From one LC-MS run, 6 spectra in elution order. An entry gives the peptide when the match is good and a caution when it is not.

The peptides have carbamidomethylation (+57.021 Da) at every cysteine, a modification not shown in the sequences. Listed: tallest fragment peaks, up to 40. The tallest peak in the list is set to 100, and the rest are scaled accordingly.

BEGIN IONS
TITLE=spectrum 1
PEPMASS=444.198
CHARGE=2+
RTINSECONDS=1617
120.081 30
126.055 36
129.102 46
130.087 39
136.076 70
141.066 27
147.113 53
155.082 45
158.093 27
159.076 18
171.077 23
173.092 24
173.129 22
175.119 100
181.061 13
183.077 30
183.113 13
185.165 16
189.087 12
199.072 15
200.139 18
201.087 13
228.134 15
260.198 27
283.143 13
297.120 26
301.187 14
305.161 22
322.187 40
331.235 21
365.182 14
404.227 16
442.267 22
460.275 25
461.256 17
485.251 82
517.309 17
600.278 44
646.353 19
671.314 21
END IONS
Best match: ESADYFR (prob. 90%)
Protein: Pyrimidine/purine nucleotide 5'-monophosphate nucleosidase (PMI2297, B4F2E5)
Measured neutral mass: 886.381 Da
Peak assignments: y1 +R at 175.119, y2 +F at 322.187, y3 +Y at 485.251, y4 +D at 600.278, y5 +A at 671.314, y1-NH3 at 158.093, y2-NH3 at 305.161, b2-H2O at 199.072, a2 at 189.087, int. SA-H2O at 141.066, int. SA at 159.076, imm. F at 120.081, imm. Y at 136.076

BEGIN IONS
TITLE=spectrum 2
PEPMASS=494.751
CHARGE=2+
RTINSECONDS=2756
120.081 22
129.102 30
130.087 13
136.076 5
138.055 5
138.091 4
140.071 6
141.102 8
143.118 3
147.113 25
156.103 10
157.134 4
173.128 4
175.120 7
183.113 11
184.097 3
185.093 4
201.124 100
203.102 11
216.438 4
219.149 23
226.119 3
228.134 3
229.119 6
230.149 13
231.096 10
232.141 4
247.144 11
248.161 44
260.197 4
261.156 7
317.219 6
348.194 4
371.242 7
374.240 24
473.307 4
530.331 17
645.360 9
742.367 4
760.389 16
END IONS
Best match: unassigned
Measured neutral mass: 987.487 Da

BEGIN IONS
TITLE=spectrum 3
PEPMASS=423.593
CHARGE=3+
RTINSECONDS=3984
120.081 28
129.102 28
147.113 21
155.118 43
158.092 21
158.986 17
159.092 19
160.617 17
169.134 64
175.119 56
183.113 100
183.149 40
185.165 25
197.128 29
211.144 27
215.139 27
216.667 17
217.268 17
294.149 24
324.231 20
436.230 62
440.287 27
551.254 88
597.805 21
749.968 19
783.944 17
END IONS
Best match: unassigned
Measured neutral mass: 1267.757 Da

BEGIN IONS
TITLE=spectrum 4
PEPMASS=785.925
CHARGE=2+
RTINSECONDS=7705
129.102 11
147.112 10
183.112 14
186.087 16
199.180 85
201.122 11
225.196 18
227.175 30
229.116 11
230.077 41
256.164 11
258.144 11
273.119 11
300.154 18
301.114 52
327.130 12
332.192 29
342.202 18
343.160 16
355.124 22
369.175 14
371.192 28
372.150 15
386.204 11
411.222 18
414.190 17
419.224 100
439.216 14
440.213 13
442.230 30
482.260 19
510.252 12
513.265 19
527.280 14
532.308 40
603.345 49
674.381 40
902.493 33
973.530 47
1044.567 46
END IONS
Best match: unassigned
Measured neutral mass: 1569.835 Da

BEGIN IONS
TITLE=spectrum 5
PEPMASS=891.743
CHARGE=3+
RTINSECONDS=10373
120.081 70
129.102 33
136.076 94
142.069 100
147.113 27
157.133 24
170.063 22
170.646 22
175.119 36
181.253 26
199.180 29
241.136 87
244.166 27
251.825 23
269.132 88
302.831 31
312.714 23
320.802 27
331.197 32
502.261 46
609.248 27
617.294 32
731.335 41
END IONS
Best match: no reliable match
Measured neutral mass: 2672.207 Da

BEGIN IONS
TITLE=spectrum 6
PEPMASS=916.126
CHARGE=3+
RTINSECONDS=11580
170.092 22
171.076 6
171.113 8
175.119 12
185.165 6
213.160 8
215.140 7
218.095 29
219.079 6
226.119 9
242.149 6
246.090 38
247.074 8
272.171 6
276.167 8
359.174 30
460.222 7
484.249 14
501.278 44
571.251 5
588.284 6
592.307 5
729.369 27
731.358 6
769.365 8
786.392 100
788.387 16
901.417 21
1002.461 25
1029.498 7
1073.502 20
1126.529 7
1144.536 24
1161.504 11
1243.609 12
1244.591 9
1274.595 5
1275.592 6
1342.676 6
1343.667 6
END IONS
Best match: not identified
Measured neutral mass: 2745.356 Da

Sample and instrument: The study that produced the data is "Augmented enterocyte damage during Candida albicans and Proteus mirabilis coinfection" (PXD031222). Species listed for the study: Candida albicans and Proteus mirabilis HI4320. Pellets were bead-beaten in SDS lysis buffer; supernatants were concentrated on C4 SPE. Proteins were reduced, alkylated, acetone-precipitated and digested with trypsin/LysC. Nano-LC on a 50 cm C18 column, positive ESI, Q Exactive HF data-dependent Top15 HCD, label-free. Conditions of this sample: strain: HI4320; medium: KBM cell culture medium; treatment: none (unconditioned medium); time: 5 h. Proteolysis was carried out with trypsin. The instrument in this experiment was Q Exactive HF.